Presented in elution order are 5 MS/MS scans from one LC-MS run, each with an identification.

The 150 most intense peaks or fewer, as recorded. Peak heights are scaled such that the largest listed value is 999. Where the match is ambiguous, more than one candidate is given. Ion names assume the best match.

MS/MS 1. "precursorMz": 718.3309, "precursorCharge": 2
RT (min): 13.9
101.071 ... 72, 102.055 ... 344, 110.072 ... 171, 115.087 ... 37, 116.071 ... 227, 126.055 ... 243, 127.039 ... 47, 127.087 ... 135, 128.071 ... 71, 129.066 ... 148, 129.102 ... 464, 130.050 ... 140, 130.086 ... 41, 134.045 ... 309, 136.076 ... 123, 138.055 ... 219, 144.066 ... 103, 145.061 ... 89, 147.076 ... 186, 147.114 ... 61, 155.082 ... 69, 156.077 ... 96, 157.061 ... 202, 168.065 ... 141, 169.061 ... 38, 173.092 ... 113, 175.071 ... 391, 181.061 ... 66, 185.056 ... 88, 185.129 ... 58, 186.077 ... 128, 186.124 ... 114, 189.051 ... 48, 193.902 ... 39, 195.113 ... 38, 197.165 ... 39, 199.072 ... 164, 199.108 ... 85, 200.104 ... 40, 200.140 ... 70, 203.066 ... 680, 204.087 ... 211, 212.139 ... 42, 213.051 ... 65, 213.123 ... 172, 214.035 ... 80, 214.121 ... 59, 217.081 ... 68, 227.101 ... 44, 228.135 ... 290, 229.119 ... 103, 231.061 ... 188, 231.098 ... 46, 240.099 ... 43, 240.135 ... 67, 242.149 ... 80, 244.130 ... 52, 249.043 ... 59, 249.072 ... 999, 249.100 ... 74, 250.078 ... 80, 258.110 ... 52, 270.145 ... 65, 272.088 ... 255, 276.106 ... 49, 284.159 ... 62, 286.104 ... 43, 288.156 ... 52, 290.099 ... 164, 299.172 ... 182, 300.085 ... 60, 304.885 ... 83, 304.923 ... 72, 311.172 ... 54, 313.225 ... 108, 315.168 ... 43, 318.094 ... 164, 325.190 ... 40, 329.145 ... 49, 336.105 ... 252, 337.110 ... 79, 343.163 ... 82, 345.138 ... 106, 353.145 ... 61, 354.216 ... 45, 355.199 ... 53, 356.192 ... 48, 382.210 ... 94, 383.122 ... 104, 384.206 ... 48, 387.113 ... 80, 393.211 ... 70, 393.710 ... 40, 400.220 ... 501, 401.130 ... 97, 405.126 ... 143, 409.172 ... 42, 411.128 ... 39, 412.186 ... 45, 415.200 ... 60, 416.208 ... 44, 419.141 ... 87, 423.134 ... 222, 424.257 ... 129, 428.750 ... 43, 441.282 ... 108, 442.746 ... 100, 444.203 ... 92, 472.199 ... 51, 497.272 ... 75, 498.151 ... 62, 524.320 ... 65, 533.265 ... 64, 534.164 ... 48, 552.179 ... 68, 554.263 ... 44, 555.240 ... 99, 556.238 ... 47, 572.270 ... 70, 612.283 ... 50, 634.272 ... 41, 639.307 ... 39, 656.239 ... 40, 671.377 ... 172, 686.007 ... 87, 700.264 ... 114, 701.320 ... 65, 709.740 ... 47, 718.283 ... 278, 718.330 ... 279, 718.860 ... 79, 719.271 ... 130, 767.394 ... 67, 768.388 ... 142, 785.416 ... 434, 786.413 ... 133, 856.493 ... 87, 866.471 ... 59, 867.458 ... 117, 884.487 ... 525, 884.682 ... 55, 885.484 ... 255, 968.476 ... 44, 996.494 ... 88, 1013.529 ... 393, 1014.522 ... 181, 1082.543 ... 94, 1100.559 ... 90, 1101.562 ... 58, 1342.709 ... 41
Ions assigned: 134.045 -> y1 +D, 249.072 -> y2 +D, 336.105 -> y3 +S, 423.134 -> y4 +S, 552.179 -> y5 +E, 200.140 -> b2 +KA, 313.225 -> b3 +L, 441.282 -> b4 +Q, 671.377 -> b6 +TE, 785.416 -> b7 +N, 393.211 -> b7 2+, 884.487 -> b8 +V, 442.746 -> b8 2+, 1013.529 -> b9 +E, 1100.559 -> b10 +S, 231.061 -> y2-H2O, 318.094 -> y3-H2O, 405.126 -> y4-H2O, 534.164 -> y5-H2O, 424.257 -> b4-NH3, 524.320 -> b5-H2O, 768.388 -> b7-NH3, 384.206 -> b7-H2O 2+, 866.471 -> b8-H2O, 867.458 -> b8-NH3, 996.494 -> b9-NH3, 1082.543 -> b10-H2O, 856.493 -> a8, 718.330 -> precursor 2+, 272.088 -> SSD-H2O internal, 290.099 -> SSD internal, 343.163 -> ENV internal, 419.141 -> ESSD internal, 101.071 -> imm(Q), 102.055 -> imm(E), 250.078 -> y2 isotope, 337.110 -> y3 isotope, 393.710 -> b7 2+ isotope, 786.413 -> b7 isotope, 885.484 -> b8 isotope, 1101.562 -> b10 isotope
Peptide call: KALQTENVESSDD (high, 99%)
Mods: none; Chemical formula: C57H94N16O27; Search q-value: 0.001

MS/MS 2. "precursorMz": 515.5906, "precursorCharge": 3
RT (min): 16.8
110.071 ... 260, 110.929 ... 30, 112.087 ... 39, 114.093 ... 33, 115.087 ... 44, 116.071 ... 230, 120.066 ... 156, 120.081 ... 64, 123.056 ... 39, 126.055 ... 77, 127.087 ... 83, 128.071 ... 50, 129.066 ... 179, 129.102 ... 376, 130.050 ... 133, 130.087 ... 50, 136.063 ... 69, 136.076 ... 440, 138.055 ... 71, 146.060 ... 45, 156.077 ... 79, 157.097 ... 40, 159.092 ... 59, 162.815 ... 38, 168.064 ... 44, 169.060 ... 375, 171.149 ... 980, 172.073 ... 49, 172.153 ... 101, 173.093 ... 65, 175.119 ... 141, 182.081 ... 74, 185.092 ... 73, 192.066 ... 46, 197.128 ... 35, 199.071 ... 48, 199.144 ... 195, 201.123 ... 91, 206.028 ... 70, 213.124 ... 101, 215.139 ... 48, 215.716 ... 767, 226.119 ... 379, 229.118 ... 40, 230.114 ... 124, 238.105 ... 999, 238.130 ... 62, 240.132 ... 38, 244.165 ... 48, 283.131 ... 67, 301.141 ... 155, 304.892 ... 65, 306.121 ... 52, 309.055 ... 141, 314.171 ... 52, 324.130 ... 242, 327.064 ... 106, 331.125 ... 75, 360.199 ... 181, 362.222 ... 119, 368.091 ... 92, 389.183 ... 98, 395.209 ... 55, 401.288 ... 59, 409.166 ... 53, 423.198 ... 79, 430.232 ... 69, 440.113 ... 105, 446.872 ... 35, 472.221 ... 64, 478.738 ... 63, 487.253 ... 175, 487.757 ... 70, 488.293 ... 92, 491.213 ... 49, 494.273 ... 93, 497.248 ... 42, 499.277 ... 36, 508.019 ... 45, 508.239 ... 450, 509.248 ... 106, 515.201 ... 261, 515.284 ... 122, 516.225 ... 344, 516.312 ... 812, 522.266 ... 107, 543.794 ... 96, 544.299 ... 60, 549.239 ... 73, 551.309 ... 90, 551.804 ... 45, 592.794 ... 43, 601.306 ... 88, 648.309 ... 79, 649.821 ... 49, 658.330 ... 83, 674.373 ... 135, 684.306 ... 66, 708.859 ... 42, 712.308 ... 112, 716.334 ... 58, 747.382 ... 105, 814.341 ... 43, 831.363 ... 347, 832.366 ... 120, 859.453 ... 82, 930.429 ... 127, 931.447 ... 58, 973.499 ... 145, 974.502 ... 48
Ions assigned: 175.119 -> y1 +R, 360.199 -> y3 +GQ, 488.293 -> y4 +K, 674.373 -> y5 +W, 859.453 -> y7 +GQ, 430.232 -> y7 2+, 973.499 -> y8 +N, 487.253 -> y8 2+, 543.794 -> y9 2+ +I, 601.306 -> y10 2+ +D, 658.330 -> y11 2+ +N, 708.859 -> y12 2+ +T, 129.066 -> b2 +GA, 230.114 -> b3 +T, 478.738 -> y8-NH3 2+, 592.794 -> y10-NH3 2+, 649.821 -> y11-NH3 2+, 112.087 -> imm(R-NH3), 159.092 -> imm(W), 487.757 -> y8 2+ isotope, 544.299 -> y9 2+ isotope, 974.502 -> y8 isotope
Peptide call: GATNDINGQWKGQR (fairly high, 90%)
Mods: none; Chemical formula: C64H101N23O22; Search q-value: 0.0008

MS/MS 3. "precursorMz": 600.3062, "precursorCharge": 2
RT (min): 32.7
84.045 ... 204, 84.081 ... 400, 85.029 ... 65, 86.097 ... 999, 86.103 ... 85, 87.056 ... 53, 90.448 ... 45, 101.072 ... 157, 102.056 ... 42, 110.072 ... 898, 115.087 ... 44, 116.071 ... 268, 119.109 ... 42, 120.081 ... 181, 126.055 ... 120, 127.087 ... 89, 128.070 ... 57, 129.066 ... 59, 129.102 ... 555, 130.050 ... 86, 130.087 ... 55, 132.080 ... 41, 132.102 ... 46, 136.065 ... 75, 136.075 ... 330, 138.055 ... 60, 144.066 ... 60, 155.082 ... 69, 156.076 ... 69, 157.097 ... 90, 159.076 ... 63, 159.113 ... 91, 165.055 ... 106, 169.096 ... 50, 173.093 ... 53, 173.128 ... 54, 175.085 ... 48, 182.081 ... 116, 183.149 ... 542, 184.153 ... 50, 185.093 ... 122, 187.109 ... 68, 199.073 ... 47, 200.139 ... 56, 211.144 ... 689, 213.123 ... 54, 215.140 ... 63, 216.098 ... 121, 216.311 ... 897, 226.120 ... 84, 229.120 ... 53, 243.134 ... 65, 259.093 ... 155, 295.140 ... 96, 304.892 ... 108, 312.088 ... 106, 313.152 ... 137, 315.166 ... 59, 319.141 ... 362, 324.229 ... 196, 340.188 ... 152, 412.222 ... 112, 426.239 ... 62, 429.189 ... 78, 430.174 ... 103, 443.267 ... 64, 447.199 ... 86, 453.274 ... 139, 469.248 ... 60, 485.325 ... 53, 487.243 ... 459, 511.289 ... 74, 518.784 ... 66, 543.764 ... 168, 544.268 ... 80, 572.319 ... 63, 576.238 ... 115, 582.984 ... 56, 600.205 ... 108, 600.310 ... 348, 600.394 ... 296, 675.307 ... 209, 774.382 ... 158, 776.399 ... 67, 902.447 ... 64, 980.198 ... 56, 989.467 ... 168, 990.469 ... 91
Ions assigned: 182.081 -> y1 +Y, 319.141 -> y2 +H, 447.199 -> y3 +Q, 576.238 -> y4 +E, 675.307 -> y5 +V, 774.382 -> y6 +V, 902.447 -> y7 +Q, 989.467 -> y8 +S, 543.764 -> y9 2+ +P, 211.144 -> b2 +LP, 426.239 -> b4 +SQ, 429.189 -> y3-H2O, 430.174 -> y3-NH3, 183.149 -> a2, 600.310 -> precursor 2+, 157.097 -> PS-CO internal, 185.093 -> PS internal, 216.098 -> SQ internal, 229.120 -> VE internal, 295.140 -> PSQ-H2O internal, 313.152 -> PSQ internal, 315.166 -> SQV internal, 412.222 -> PSQV internal, 511.289 -> PSQVV internal, 84.045 -> imm(E-H2O), 86.097 -> imm(L/I), 101.072 -> imm(Q), 102.056 -> imm(E), 110.072 -> imm(H), 136.075 -> imm(Y), 184.153 -> a2 isotope, 544.268 -> y9 2+ isotope, 990.469 -> y8 isotope
Peptide call: LPSQVVEQHY (high, 99%)
Mods: none; Chemical formula: C54H82N14O17; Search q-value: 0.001

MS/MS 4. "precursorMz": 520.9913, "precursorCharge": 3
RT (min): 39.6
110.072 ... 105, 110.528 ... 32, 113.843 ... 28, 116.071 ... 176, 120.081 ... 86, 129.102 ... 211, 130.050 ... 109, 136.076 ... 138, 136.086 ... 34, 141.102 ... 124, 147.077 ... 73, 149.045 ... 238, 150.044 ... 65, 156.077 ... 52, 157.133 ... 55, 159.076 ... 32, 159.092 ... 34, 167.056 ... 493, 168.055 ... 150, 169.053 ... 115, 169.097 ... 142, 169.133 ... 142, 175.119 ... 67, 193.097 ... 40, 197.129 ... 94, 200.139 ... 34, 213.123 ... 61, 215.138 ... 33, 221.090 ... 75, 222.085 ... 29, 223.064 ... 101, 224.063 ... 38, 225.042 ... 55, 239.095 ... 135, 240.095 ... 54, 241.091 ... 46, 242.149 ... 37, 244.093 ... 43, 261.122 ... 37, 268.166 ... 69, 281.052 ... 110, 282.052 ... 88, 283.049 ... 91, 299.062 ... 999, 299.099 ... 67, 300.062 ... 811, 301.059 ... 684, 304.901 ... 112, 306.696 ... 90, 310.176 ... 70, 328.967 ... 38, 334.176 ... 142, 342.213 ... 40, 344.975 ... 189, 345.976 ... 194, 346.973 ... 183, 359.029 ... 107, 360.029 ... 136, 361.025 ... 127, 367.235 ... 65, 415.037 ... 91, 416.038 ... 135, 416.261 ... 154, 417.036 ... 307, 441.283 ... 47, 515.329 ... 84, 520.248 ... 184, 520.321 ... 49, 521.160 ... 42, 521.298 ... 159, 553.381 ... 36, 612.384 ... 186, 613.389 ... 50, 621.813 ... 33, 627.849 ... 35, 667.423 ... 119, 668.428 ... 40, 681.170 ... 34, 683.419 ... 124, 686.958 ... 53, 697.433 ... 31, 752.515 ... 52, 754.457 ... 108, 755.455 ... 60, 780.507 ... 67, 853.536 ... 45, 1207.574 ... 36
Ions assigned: 175.119 -> y1 +R, 416.261 -> y4 +VAA, 515.329 -> y5 +V, 612.384 -> y6 +P, 306.696 -> y6 2+, 683.419 -> y7 +A, 342.213 -> y7 2+, 754.457 -> y8 +A, 169.097 -> b2 +AP, 268.166 -> b3 +V, 367.235 -> b4 +V, 141.102 -> a2, 613.389 -> y6 isotope, 755.455 -> y8 isotope
Peptide call: APVVAAKAVAAPVVAAR (fairly high, 90%)
Mods: none; Chemical formula: C71H125N21O18; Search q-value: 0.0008

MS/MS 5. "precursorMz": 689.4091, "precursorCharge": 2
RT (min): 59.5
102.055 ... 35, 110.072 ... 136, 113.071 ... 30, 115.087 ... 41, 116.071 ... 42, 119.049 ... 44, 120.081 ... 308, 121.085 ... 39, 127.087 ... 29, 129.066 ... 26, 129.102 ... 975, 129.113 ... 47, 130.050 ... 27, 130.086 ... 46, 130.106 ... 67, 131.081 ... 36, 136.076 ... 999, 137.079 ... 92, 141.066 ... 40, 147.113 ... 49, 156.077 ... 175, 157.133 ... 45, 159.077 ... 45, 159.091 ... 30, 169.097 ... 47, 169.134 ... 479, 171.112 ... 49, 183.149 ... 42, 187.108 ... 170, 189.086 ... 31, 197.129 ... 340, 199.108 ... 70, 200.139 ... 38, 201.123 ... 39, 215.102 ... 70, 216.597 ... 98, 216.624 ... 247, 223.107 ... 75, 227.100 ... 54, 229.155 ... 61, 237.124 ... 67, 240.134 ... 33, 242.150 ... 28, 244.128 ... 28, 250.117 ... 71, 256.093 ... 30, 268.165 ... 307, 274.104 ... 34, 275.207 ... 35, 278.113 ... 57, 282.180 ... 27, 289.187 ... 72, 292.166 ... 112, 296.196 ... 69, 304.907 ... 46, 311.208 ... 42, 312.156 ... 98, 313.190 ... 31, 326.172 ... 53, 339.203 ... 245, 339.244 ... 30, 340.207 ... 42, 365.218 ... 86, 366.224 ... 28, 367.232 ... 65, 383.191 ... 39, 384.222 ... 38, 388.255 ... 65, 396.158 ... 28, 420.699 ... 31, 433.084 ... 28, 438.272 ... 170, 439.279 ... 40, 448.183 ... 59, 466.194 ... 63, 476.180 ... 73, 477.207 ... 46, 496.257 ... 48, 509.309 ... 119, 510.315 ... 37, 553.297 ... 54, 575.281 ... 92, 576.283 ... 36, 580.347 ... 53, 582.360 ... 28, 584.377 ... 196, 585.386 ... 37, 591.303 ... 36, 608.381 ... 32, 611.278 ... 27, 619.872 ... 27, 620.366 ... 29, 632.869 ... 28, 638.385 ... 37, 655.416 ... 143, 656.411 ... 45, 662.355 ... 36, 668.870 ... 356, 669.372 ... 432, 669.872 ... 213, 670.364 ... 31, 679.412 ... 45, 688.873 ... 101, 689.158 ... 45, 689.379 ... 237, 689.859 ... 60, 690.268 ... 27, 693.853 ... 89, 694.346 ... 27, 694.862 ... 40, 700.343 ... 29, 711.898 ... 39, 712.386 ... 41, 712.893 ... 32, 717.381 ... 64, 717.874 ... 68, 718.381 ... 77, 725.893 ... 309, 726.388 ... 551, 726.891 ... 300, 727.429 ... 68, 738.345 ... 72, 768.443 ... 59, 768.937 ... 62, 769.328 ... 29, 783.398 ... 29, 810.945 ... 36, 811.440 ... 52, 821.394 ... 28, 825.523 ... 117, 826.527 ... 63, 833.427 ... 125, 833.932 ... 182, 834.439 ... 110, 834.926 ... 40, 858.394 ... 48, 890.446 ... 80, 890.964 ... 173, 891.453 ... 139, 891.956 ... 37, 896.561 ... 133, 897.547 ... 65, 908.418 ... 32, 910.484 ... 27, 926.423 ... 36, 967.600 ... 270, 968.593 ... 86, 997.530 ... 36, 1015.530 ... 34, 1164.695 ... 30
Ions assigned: 147.113 -> y1 +K, 289.187 -> y3 +AA, 388.255 -> y4 +V, 584.377 -> y6 +PV, 655.416 -> y7 +A, 825.523 -> y9 +VA, 896.561 -> y10 +A, 967.600 -> y11 +A, 582.360 -> y13 2+ +PV, 215.102 -> b2 +DV, 312.156 -> b3 +P, 553.297 -> b6 +VAA, 129.102 -> y1-H2O, 130.086 -> y1-NH3, 200.139 -> y2-H2O, 201.123 -> y2-NH3, 638.385 -> y7-NH3, 187.108 -> a2, 585.386 -> y6 isotope, 826.527 -> y9 isotope
Peptide call: DVPVAAVAAPVVAAK (fairly high, 90%)
Mods: none; Chemical formula: C63H108N16O18; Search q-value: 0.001
Probably co-isolated: KPDSFYTSYNYPEVM(+15.99)FESIYKK, 4+, precursor 688.83. Ions: 275.207 -> y2, 438.272 -> y3, 575.281 -> b5, 738.345 -> b6, 926.423 -> b8

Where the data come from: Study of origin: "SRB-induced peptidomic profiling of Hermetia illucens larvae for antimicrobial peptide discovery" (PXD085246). Sample source (organism): Hermetia illucens. The study looks for antimicrobial peptides that black soldier fly larvae make when challenged with the sulfate-reducing bacterium Desulfovibrio vulgaris. Fifth-instar larvae injected with D. vulgaris were compared with untreated control larvae by peptidomics, and upregulated peptides were screened as antimicrobial candidates. Whole larvae collected 24 h after injection were ground in liquid nitrogen and lysed in 8 M urea with protease inhibitor, sonicated and centrifuged; peptides were collected by ultrafiltration and analysed by EASY-nLC 1200 nanoLC-MS/MS on a Q Exactive HF-X. Digestion enzyme: none used. The instrument in this experiment was Q Exactive HF-X; ions were fragmented by HCD.